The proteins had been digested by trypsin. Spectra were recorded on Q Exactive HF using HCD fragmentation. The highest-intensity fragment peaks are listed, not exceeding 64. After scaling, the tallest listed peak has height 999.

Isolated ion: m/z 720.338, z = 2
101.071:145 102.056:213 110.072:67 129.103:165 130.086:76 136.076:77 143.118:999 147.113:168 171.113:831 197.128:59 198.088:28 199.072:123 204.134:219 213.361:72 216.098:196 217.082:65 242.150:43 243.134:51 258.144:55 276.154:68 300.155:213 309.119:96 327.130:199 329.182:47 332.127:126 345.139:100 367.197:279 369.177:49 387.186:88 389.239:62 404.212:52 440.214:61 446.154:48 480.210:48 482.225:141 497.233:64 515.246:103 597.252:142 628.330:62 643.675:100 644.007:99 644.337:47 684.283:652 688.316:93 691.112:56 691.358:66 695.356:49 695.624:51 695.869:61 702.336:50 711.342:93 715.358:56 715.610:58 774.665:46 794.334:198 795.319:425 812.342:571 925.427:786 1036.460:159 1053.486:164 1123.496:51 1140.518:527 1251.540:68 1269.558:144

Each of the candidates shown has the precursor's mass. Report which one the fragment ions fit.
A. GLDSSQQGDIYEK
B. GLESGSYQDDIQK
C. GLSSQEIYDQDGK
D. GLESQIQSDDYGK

The answer is D. Matched ions (b and y): 4 for A, 7 for B, 6 for C and 16 for D.

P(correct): 99%
Peak annotations: 147.113 is y1+, 204.134 is y2+, 367.197 is y3+, 482.225 is y4+, 597.252 is y5+, 684.283 is y6+, 812.342 is y7+, 925.427 is y8+, 1053.486 is y9+, 1140.518 is y10+, 1269.558 is y11+, 171.113 is b2+, 300.155 is b3+, 387.186 is b4+, 515.246 is b5+, 628.330 is b6+, 129.103 is y1-H2O+, 130.086 is y1-NH3+, 794.334 is y7-H2O+, 795.319 is y7-NH3+, 1036.460 is y9-NH3+, 1123.496 is y10-NH3+, 1251.540 is y11-H2O+, 369.177 is b4-H2O+, 497.233 is b5-H2O+, 143.118 is a2+, 198.088 is internal-SQ-H2O, 199.072 is internal-ES-H2O, 216.098 is internal-SQ, 217.082 is internal-ES, 242.150 is internal-QI, 243.134 is internal-LE, 327.130 is internal-ESQ-H2O, 329.182 is internal-SQI, 345.139 is internal-ESQ, 446.154 is internal-QSDD, 101.071 is imm Q, 102.056 is imm E, 136.076 is imm Y